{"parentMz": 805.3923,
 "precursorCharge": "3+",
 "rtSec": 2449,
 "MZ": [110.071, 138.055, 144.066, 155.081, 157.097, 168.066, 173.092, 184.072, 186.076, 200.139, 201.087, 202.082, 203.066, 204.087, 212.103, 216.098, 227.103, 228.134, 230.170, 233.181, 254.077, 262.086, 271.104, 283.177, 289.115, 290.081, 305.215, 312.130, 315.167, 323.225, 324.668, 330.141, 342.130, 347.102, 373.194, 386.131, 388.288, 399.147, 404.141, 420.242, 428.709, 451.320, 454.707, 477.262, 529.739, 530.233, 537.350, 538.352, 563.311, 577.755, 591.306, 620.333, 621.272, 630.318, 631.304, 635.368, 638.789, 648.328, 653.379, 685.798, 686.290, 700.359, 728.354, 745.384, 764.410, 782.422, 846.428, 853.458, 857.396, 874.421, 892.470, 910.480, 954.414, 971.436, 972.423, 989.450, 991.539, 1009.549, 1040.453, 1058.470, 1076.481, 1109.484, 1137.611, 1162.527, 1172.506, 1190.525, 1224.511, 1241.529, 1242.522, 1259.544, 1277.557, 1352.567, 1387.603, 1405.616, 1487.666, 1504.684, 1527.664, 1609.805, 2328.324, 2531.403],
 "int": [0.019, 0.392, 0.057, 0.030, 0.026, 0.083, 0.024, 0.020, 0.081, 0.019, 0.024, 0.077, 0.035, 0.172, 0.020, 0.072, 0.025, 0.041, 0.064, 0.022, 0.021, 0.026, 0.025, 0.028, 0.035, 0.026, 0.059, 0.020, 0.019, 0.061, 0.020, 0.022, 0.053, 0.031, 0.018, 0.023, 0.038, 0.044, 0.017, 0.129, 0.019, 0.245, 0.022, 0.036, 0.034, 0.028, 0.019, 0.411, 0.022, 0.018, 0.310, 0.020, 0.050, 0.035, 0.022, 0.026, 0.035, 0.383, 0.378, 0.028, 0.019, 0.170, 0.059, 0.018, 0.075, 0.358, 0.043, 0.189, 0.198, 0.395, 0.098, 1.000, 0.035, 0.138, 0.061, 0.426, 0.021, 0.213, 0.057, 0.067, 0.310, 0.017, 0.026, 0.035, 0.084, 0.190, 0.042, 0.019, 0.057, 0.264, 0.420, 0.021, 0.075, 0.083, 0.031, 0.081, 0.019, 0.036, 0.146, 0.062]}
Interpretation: [TMTpro]-DGNGPEDSNSQVGAEDSK[TMTpro]
Probability: 0.99
Mods: a TMTpro tag on the N-terminus and a TMTpro tag on K18 | Elemental formula: C85[13C]14H158N24[15N]4O41 | Monoisotopic mass: 2413.1490 Da | Share of listed intensity explained: 78% | Backbone bonds with an ion: 17 of 17 | Protein match: Opioid growth factor receptor (Ogfr, Q9QXY4) | Residues: 464-481 | Protein's organism: Rattus norvegicus
Assignments:
- int(GP), 155.081
- int(VG), 157.097
- int(AE-CO), 173.092
- int(SN-H2O), 184.072
- int(QV-CO), 200.139
- int(AE), 201.087
- int(SN), 202.082
- int(DS), 203.066
- int(SQ), 216.098
- int(PE), 227.103
- int(QV), 228.134
- int(SNS-H2O), 271.104
- int(SNS), 289.115
- whole tag, 305.215
- int(NSQ-H2O), 312.130
- int(SQV), 315.167
- int(NSQ), 330.141
- int(PED), 342.130
- int(DSNS), 404.141
- b1, 420.242
- y1, 451.320
- b2, 477.262
- y2, 538.352
- a3, 563.311
- b3, 591.306
- a4, 620.333
- b4-H2O, 630.318
- b4-NH3, 631.304
- y3-H2O, 635.368
- b4, 648.328
- y3, 653.379
- b5-NH3, 728.354
- b5, 745.384
- y4-H2O, 764.410
- y4, 782.422
- a6, 846.428
- y5, 853.458
- b6-NH3, 857.396
- b6, 874.421
- y6-H2O, 892.470
- y6, 910.480
- b7-H2O, 971.436
- b7-NH3, 972.423
- b7, 989.450
- y7-H2O, 991.539
- y7, 1009.549
- b8-H2O, 1058.470
- b8, 1076.481
- y8, 1137.611
- a9, 1162.527
- b9-H2O, 1172.506
- b9, 1190.525
- b10-H2O, 1259.544
- b10, 1277.557
- b11-H2O, 1387.603
- b11, 1405.616
- b12-NH3, 1487.666
- b12, 1504.684

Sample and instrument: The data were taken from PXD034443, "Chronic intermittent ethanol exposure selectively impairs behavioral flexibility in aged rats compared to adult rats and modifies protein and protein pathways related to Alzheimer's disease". The sample is from Rattus norvegicus. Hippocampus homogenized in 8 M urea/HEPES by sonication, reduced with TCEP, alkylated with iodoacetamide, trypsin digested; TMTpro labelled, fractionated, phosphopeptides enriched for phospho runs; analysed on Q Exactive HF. Sample conditions: material: hippocampus; time: young adult (8 weeks old at start); tmt mix: ethanol gavage and water gavage rats; fraction: 3. Proteolysis: trypsin. The mass spectrometer was Q Exactive HF.